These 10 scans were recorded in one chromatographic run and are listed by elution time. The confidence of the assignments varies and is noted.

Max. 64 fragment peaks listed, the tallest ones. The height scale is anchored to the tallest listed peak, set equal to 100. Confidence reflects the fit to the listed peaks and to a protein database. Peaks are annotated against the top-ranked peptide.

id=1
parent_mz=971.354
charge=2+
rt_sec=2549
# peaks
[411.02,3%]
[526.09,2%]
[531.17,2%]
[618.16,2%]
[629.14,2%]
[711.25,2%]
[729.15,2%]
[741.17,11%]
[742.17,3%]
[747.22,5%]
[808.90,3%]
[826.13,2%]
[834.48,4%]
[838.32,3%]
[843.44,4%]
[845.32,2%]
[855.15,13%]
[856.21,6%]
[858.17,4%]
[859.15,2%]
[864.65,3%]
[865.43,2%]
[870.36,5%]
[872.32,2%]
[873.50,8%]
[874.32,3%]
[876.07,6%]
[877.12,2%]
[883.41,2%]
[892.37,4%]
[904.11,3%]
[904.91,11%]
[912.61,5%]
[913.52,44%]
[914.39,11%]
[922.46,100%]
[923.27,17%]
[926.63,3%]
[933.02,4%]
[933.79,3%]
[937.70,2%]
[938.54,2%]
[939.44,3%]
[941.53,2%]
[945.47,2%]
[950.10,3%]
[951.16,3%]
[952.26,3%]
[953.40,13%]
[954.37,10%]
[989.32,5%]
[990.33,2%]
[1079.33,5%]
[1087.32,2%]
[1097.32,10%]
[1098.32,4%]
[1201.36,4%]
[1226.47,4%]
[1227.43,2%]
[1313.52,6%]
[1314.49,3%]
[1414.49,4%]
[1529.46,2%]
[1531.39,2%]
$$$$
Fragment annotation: [(411.02, "y3 +S(+79.97)PK"), (526.09, "y4 +D"), (741.17, "y6 +SQ"), (855.15, "y7 +N"), (1097.32, "y9 +EL"), (1226.47, "y10 +E"), (1313.52, "y11 +S"), (1414.49, "y12 +T"), (1529.46, "y13 +D"), (808.90, "y14++ +S"), (892.37, "y15++ +S(+79.97)"), (629.14, "b6"), (845.32, "b8 +SE"), (1087.32, "b10 +EL"), (1201.36, "b11 +N"), (1531.39, "b14 +SQD"), (838.32, "y7-NH3"), (870.36, "y8-H3PO4"), (1079.33, "y9-H2O"), (531.17, "b6-H3PO4"), (618.16, "b7-H3PO4"), (747.22, "b8-H3PO4"), (989.32, "b10-H3PO4"), (922.46, "p-H3PO4++"), (742.17, "y6 13C"), (856.21, "y7 13C"), (990.33, "b10-H3PO4 13C"), (1098.32, "y9 13C"), (1227.43, "y10 13C"), (1314.49, "y11 13C")]
Interpretation: SAS(+79.97)SDTSEELNSQDS(+79.97)PK
Confidence: 70%
Close rivals: SASS(+79.97)DTSEELNSQDS(+79.97)PK, 20%
Protein's organism: Mus musculus

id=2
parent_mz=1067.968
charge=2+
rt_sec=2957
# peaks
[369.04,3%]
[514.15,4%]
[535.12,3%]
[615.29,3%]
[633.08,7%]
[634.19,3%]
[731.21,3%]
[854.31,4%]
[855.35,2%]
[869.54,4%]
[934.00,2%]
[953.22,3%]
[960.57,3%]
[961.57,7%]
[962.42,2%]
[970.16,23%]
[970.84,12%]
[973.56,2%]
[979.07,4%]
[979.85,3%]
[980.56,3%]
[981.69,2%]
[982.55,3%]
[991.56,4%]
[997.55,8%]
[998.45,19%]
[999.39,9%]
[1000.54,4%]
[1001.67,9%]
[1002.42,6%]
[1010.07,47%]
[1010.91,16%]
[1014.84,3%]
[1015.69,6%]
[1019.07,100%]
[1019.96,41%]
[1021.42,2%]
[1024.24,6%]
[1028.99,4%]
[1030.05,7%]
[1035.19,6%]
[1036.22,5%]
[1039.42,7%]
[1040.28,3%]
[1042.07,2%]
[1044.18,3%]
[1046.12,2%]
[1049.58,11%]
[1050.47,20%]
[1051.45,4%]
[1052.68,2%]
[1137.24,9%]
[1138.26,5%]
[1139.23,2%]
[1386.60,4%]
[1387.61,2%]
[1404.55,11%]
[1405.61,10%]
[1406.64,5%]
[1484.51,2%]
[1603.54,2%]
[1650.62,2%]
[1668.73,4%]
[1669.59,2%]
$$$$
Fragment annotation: [(514.15, "y4"), (615.29, "y5 +T"), (854.31, "y8 +PAA"), (998.45, "y10 +GS"), (1404.55, "y14"), (1668.73, "y16 +PS(+79.97)"), (982.55, "y18++ +KS(+79.97)"), (731.21, "b6"), (1137.24, "b10"), (1386.60, "y14-H2O"), (1650.62, "y16-H2O"), (369.04, "b4-H3PO4"), (633.08, "b6-H3PO4"), (1603.54, "b16-H2O"), (1019.07, "p-H3PO4++"), (634.19, "b6-H3PO4 13C"), (855.35, "y8 13C"), (999.39, "y10 13C"), (1138.26, "b10 13C"), (1405.61, "y14 13C"), (1669.59, "y16 13C")]
Interpretation: GNKS(+79.97)PS(+79.97)PPPDGSPAATPEIR
Confidence: 95%
Cleavages seen: 7 of 19
Protein's organism: Mus musculus
Order taken from the database: G1-N2, K3-S4, P5-S6, P7-D10, G11-S12, P13-A15, P17-R20

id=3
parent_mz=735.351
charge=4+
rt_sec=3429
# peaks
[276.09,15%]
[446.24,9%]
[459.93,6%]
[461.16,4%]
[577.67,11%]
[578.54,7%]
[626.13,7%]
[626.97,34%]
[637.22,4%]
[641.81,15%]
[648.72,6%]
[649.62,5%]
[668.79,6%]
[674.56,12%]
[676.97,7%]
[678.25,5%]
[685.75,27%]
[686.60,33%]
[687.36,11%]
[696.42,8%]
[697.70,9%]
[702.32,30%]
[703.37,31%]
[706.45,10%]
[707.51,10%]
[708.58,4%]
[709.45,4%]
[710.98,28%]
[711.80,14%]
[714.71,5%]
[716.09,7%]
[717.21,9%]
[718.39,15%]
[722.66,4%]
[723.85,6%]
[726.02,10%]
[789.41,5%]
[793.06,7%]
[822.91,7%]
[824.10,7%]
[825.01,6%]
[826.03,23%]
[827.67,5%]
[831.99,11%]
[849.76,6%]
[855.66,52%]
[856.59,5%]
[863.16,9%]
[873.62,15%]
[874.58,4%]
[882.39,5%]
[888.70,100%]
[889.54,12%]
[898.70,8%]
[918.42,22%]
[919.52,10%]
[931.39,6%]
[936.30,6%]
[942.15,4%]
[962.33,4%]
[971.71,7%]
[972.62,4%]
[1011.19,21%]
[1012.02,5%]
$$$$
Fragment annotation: [(276.09, "y2 +KE"), (446.24, "y4 +AV"), (1011.19, "y20++"), (718.39, "b9"), (789.41, "b10 +A"), (918.42, "b11 +E"), (942.15, "b22++"), (863.16, "b20++ or y17++"), (898.70, "b21++ or y18++"), (710.98, "p-H3PO4++++"), (919.52, "b11 13C")]
Interpretation: APAPAAPAAAEPQAEAPAAAASS(+79.97)EQSVAVKE
Confidence: 40%
Close rivals: APAPAAPAAAEPQAEAPAAAAS(+79.97)SEQSVAVKE, 30%; APAPAAPAAAEPQAEAPAAAASSEQS(+79.97)VAVKE, 20%
Protein's organism: Mus musculus

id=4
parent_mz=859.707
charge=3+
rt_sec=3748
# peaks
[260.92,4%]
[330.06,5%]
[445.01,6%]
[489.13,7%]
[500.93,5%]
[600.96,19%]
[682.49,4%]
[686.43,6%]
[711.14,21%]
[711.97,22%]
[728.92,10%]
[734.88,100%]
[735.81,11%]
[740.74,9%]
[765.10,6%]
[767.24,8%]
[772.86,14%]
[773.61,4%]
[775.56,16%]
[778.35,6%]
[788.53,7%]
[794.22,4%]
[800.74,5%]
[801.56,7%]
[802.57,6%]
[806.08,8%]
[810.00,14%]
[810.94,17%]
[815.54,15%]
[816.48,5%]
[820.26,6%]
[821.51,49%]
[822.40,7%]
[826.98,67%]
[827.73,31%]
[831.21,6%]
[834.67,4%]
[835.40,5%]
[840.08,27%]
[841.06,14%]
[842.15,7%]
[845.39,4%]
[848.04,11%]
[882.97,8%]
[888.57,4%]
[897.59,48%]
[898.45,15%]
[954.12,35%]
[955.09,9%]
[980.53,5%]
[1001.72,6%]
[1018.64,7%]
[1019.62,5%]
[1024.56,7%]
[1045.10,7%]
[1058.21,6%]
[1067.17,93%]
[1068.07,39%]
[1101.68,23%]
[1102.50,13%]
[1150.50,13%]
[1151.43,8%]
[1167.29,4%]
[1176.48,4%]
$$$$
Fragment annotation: [(489.13, "y5"), (500.93, "y9++"), (600.96, "y11++ +SI"), (682.49, "y12++ +Y"), (711.14, "y13++ +G"), (775.56, "y14++ +E"), (840.08, "y15++ +E"), (897.59, "y16++ +D"), (954.12, "y17++ +L"), (1018.64, "y18++ +E"), (1067.17, "y19++ +P"), (711.97, "y19+++"), (1150.50, "y20++ +S(+79.97)"), (445.01, "b3 +YNS(+79.97)"), (980.53, "b16++"), (1101.68, "y20-H3PO4++"), (734.88, "y20-H3PO4+++"), (686.43, "b6-H3PO4"), (740.74, "b13-H3PO4++"), (1167.29, "b21-H3PO4++"), (826.98, "p-H3PO4+++")]
Interpretation: YNS(+79.97)PELDEEGYSIRPEEPGSTK
Confidence: 99%
Cleavages seen: 13 of 21
Protein's organism: Mus musculus
Order taken from the database: Y1-N2, S12-I13, R14-E16, P18-K22

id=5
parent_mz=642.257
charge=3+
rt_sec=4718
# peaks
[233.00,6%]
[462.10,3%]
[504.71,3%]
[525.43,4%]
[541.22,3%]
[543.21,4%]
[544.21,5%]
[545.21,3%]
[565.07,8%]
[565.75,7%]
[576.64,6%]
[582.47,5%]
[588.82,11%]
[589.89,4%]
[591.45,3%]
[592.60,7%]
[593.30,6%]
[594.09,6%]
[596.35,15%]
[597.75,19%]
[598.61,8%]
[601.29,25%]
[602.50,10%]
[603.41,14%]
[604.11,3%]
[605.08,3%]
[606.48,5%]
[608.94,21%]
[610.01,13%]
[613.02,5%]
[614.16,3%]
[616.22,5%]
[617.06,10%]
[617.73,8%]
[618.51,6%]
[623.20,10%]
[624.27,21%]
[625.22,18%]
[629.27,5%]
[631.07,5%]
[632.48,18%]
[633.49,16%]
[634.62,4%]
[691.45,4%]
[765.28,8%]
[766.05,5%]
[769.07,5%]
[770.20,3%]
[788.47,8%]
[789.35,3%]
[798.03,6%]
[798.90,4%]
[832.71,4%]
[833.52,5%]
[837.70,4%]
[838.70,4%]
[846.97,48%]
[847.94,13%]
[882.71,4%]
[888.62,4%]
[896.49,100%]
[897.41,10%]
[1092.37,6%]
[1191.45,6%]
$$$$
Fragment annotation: [(233.00, "y2 +VD"), (624.27, "y5 +PMY"), (601.29, "b5"), (765.28, "b13++"), (846.97, "b14++ +Y"), (896.49, "b15++ +V"), (798.03, "b14-H3PO4++")]
Interpretation: ILDQMPAT(+79.97)PSS(+79.97)PMYVD
Confidence: 65%
Close rivals: ILDQMPAT(+79.97)PS(+79.97)SPMYVD, 15%; ILDQMPATPS(+79.97)S(+79.97)PMYVD, 5%
Protein's organism: Mus musculus

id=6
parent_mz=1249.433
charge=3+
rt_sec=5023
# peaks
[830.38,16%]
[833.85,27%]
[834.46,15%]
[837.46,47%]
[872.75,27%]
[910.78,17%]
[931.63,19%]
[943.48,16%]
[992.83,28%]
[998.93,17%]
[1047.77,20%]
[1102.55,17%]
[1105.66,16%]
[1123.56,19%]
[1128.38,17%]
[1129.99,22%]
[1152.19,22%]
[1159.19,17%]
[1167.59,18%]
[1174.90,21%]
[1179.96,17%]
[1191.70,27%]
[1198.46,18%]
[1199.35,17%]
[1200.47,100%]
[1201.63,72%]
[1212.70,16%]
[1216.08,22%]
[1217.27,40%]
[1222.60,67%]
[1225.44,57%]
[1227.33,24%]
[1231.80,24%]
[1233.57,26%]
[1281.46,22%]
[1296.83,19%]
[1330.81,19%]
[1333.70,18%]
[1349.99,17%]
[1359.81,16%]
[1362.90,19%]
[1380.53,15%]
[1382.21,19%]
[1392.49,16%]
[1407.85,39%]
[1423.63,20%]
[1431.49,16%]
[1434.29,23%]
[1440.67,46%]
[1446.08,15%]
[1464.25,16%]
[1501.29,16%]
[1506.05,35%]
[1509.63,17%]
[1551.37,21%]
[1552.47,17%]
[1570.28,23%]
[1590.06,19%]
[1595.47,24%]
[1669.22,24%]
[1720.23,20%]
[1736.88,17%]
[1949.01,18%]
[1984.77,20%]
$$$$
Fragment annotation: [(1198.46, "y22++"), (1225.44, "y36+++"), (992.83, "b30+++"), (1167.59, "b35+++"), (1200.47, "b36+++ +V"), (1380.53, "b28-H2O++"), (1333.70, "y26++ or b15-NH3")]
Interpretation: AGSPLLC(+57.02)GPRAGGVGILVLLLLGLLRLPPTLSARPVK at M+1
Confidence: 35%
Close rivals: M(+15.99)SLSAGLPVRPLLLLLLLLWSVAPQALPPLPTLVK, 25%

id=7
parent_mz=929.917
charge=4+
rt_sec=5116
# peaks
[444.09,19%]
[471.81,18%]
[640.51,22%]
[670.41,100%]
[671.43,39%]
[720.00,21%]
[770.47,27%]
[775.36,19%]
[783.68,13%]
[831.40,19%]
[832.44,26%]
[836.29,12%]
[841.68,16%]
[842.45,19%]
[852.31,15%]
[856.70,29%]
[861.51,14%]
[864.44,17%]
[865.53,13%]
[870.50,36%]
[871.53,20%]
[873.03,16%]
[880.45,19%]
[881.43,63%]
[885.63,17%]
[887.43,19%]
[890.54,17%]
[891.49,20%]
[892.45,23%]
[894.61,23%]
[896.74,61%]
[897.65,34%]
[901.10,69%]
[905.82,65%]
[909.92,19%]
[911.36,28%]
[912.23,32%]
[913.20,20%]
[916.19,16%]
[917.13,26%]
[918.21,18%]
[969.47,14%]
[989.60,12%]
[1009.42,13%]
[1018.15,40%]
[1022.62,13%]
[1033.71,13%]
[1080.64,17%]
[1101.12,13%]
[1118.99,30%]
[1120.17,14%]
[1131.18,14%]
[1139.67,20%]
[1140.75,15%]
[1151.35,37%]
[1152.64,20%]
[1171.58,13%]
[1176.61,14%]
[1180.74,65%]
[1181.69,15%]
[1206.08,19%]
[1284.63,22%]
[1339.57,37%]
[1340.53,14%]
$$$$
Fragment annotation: [(887.43, "y9"), (1339.57, "y13"), (670.41, "y13++"), (720.00, "y14++ +V"), (770.47, "y15++ +T"), (969.47, "y19++"), (1018.15, "y20++ +P"), (1118.99, "y22++ +DS"), (1176.61, "y23++ +D"), (890.54, "b18++"), (989.60, "b20++ +VV"), (881.43, "b18-H2O++"), (1080.64, "b22-H2O++"), (1131.18, "b23-H2O++"), (1180.74, "b24-H2O++"), (870.50, "y17++ or y9-NH3"), (905.82, "p-H3PO4++++"), (1340.53, "y13 13C")]
Interpretation: VGLVEDS(+79.97)PSTAGDGDDSPVVSLTVPSTS(+79.97)PPSSSGLSR
Confidence: 50%
Close rivals: VGLVEDSPS(+79.97)TAGDGDDSPVVSLTVPSTS(+79.97)PPSSSGLSR, 10%; VGLVEDS(+79.97)PSTAGDGDDSPVVSLTVPST(+79.97)SPPSSSGLSR, 5%; VGLVEDSPSTAGDGDDS(+79.97)PVVSLTVPSTS(+79.97)PPSSSGLSR, 5%

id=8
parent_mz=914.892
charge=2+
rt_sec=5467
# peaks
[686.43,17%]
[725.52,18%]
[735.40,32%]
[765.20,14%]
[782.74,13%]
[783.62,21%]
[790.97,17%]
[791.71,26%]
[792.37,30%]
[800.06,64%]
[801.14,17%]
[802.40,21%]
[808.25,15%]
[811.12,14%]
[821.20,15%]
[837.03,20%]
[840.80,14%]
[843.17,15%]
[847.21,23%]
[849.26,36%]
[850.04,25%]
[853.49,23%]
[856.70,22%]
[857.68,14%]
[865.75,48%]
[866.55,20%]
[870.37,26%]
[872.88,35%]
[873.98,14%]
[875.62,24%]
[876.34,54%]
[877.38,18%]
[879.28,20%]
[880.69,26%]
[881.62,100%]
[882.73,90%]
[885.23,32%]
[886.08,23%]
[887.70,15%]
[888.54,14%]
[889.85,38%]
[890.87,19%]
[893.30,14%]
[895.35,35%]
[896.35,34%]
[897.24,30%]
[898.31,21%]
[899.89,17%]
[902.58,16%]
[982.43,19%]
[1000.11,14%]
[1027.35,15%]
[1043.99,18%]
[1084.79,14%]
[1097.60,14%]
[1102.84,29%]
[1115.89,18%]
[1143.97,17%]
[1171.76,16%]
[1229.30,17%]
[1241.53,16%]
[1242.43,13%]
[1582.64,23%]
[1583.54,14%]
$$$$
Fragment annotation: [(847.21, "y8"), (853.49, "b7"), (982.43, "b8 +E"), (1241.53, "b11 +SGD"), (1582.64, "b14 +DLL"), (865.75, "p-H3PO4++"), (1242.43, "b11 13C"), (1583.54, "b14 13C")]
Interpretation: QLTVES(+79.97)DESGDDLLDI
Confidence: 45%
Close rivals: QLTVESDES(+79.97)GDDLLDI, 30%; QLT(+79.97)VESDESGDDLLDI, 10%
Protein's organism: Mus musculus

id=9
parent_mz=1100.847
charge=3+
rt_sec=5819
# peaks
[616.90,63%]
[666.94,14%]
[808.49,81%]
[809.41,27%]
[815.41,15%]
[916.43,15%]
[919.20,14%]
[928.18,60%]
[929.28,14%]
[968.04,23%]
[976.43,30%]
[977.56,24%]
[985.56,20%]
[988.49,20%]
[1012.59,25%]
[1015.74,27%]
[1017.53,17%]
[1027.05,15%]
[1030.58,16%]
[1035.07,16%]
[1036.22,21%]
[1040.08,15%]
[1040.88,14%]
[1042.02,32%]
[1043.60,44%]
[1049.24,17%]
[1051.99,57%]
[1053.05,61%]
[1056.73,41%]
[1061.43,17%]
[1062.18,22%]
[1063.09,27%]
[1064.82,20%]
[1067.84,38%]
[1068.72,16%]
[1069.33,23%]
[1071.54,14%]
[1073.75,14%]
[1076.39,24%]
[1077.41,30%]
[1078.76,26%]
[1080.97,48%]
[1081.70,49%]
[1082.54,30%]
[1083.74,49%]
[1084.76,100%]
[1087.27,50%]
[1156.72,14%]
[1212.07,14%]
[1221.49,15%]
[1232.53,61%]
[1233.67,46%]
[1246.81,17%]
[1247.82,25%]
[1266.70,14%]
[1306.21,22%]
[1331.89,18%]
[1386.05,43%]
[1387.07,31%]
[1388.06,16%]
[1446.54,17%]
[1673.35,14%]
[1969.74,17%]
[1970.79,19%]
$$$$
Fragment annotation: [(808.49, "y7"), (1232.53, "y11"), (616.90, "y11++"), (1331.89, "y12 +V"), (815.41, "y15++ +PTV"), (928.18, "y17++ +PE"), (1446.54, "b13"), (1969.74, "b18"), (985.56, "b18++"), (1035.07, "b19++ +V"), (1083.74, "b20++ +P"), (919.20, "y17-H2O++"), (976.43, "b18-H2O++"), (1246.81, "y22++ or b24-H3PO4++"), (1067.84, "p-H3PO4+++"), (1233.67, "y11 13C"), (1970.79, "b18 13C")]
Interpretation: VAGEAAET(+79.97)DS(+79.97)EPEPEPTVVPVDLPPLVVQR
Confidence: 65%
Close rivals: VAGEAAETDS(+79.97)EPEPEPT(+79.97)VVPVDLPPLVVQR, 20%; VAGEAAET(+79.97)DSEPEPEPT(+79.97)VVPVDLPPLVVQR, 5%
Protein's organism: Mus musculus

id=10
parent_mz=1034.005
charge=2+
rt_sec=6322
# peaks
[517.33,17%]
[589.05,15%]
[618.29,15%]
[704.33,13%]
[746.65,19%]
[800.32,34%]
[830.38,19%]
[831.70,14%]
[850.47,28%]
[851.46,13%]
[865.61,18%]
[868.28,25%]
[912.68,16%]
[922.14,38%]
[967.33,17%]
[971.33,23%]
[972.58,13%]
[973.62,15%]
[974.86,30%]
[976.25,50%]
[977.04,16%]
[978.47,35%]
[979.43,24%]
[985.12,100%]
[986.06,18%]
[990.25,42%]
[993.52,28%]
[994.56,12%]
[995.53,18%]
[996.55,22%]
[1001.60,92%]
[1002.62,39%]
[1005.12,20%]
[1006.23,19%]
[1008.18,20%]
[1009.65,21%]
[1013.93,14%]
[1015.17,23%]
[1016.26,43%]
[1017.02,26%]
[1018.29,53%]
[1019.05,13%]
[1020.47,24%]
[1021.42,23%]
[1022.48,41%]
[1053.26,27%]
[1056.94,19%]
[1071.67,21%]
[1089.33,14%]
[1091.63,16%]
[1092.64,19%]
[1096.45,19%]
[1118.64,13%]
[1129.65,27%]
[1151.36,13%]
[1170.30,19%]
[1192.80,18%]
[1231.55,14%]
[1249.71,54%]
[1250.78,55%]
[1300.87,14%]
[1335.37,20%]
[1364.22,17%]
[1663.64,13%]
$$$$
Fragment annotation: [(517.33, "y5"), (850.47, "y8 +FGE"), (978.47, "y9 +Q"), (1091.63, "y10 +L"), (1192.80, "y11 +T"), (1249.71, "y12 +G"), (922.14, "y17++"), (618.29, "b5"), (976.25, "b9"), (1089.33, "b10 +L"), (1663.64, "b15"), (1231.55, "y12-H2O"), (800.32, "b7-H2O"), (985.12, "p-H3PO4++"), (851.46, "y8 13C"), (979.43, "y9 13C")]
Interpretation: (-17.03)-QLS(+79.97)PESLGTLQFGELSLGK
Confidence: 90%
Close rivals: (-17.03)-QLSPES(+79.97)LGTLQFGELSLGK, 10%
Cleavages seen: 9 of 18
Protein's organism: Mus musculus
Order taken from the database: Q1-L2, S3-E5, S6-L7, F12-E14, S16-K19

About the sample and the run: Organism: Mus musculus. Sample conditions: material: hippocampus; time: 9 months of age; extract: TiO2-enriched phosphopeptides. Proteolysis was carried out with trypsin. For these measurements the instrument was LTQ Orbitrap Elite and fragmentation was done by CID. Fragment m/z values are accurate only to about 0.5.